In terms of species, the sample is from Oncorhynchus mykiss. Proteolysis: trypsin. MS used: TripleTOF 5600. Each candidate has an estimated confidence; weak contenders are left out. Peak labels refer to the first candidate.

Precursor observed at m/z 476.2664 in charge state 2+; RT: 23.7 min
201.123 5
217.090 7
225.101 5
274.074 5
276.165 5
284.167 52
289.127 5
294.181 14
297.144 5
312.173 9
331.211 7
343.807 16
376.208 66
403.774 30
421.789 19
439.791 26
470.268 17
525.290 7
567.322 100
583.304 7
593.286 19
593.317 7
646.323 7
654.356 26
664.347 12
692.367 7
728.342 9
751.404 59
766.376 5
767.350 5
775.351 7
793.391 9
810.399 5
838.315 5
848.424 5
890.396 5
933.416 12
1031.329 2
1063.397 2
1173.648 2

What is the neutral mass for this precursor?
950.518 Da; that is (m/z − 1.00728) times 2.

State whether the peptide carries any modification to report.
No modifications to list.

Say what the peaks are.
{"b2": 201.123, "y2": 276.165, "y5^2": 284.167, "y7^2": 376.208, "y4": 470.268, "y5": 567.322, "y6": 654.356, "y7": 751.404}

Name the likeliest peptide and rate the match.
LSPSPPPTR, firm